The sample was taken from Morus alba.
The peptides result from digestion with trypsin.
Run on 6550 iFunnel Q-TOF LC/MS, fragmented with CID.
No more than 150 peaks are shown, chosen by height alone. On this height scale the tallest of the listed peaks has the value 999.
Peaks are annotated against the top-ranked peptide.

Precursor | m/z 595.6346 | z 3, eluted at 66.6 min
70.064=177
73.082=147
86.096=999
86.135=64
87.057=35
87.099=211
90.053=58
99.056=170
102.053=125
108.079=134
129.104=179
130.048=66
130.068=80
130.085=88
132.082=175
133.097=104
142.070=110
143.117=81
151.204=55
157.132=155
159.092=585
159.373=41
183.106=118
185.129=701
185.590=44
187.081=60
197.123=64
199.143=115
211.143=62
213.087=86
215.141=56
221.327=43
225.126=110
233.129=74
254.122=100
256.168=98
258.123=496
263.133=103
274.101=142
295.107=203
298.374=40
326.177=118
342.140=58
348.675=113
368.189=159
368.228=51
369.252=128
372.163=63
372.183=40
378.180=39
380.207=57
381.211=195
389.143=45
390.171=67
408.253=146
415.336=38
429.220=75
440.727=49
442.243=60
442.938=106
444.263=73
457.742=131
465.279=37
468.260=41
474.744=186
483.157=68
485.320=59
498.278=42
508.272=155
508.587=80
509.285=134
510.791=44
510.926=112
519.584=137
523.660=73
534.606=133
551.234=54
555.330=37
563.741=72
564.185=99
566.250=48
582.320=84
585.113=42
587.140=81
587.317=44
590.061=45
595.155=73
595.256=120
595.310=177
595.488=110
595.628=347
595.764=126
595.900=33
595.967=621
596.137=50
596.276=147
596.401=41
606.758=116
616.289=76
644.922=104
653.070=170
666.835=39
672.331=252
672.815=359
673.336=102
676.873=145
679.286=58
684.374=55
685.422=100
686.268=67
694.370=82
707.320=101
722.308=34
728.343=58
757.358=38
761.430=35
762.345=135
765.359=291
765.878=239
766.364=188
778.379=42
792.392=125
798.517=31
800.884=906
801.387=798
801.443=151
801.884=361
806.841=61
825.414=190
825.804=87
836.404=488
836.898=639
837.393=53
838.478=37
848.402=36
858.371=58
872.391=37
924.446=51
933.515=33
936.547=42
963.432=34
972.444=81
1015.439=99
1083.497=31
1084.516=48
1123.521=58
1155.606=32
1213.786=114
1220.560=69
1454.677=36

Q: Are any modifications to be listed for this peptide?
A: No, none to report.

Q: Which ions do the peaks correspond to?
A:
y3: 381.211
y7: 825.414
y11²⁺: 672.331
y12²⁺: 765.359
y13²⁺: 800.884
y14²⁺: 836.404
b2: 185.129
b3: 256.168
b4: 442.243
b5: 555.330
b6: 684.374
y1-H2O: 129.104
y1-NH3: 130.085
y5-NH3: 566.250
y9-H2O: 1083.497
y9-NH3: 1084.516
a2: 157.132
imm L/I: 86.096
imm W: 159.092
imm L/I 13C: 87.099
y13²⁺ 13C: 801.387
y13²⁺ 13C2: 801.884

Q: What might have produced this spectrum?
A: LAAWLEEFNKSDAYK - 99%

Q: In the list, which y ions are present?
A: y3, y7, y11, y12, y13 and y14.

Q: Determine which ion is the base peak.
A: m/z 86.096 = imm L/I; the immonium ion of leucine or isoleucine.

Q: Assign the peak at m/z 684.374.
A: What appears at m/z 684.374 is b6, namely the first 6 residues (LAAWLE), charge 1+.